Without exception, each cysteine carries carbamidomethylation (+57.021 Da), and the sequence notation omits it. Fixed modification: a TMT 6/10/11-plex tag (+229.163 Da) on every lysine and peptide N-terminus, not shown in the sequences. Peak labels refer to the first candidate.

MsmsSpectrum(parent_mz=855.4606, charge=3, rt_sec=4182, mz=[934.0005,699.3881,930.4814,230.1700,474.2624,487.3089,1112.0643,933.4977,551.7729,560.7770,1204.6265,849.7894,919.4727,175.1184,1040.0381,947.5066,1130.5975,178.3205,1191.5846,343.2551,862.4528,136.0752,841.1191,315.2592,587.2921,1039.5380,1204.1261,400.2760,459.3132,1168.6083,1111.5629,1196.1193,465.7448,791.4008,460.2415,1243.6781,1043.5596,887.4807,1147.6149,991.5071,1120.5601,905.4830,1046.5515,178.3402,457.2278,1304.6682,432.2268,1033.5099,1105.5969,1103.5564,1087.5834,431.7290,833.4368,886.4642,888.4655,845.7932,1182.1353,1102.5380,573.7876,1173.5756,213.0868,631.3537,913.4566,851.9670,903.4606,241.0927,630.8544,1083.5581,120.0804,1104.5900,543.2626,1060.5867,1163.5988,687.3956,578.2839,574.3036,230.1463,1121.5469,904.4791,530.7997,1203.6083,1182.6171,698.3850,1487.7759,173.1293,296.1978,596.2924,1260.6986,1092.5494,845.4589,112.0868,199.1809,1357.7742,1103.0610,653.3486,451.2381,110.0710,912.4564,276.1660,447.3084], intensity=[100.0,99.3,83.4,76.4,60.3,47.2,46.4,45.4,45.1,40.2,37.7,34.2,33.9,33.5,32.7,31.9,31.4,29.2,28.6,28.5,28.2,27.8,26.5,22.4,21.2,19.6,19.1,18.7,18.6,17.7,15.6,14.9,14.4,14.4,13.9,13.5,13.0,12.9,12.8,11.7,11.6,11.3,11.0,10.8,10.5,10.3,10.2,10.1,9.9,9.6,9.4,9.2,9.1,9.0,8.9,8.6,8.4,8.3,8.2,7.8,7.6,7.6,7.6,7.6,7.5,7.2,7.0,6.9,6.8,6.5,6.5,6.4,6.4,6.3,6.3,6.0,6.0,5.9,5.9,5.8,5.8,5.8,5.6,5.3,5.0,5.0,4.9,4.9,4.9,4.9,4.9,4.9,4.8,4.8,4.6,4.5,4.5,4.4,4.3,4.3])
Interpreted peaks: 934.0005 y17++ isotope; 699.3881 b5; 930.4814 y8-NH3; 230.1700 cleaved tag; 474.2624 y4; 487.3089 b3; 933.4977 y17++; 849.7894 parent-NH3+++; 919.4727 b7; 175.1184 y1; 1040.0381 y19++ isotope; 947.5066 y8; 1130.5975 y10-NH3; 1191.5846 b10; 343.2551 b1; 862.4528 b6; 136.0752 imm Y; 315.2592 a1; 1039.5380 y19++; 400.2760 b2; 459.3132 a3; 1111.5629 y21++; 465.7448 y8-NH3++; 1243.6781 y11-NH3; 1043.5596 y9-NH3; 1147.6149 y10; 1120.5601 b9; 1304.6682 b11; 1033.5099 b8; 1103.5564 y21-NH3++ isotope; 833.4368 y7-NH3; 1102.5380 b9-H2O; 1173.5756 b10-H2O; 213.0868 int(PD); 631.3537 y11++ isotope; 851.9670 y16++; 630.8544 y11++; 1060.5867 y9; 687.3956 y12++; 530.7997 y9++; 1487.7759 b13-NH3; 1260.6986 y11; 1092.5494 a9; 112.0868 imm R-NH3; 1103.0610 y21-NH3++; 276.1660 y2
Peptide call: LGSPDYGNSALLSLPGYRPTTR (prob. 0.99)
Matched intensity: 64%; Backbone bonds with an ion: 16 of 21; From protein: Nuclear mitotic apparatus protein 1 (NUMA1, Q14980); Protein's organism: Homo sapiens; Observed mass: 2563.360 Da

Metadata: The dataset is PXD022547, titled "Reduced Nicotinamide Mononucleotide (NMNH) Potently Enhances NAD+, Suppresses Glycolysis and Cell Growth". Organism of origin: Homo sapiens. Experimental condition: material: cultured cells. The peptides result from digestion with trypsin. Spectra were recorded on Orbitrap Fusion Lumos using HCD fragmentation.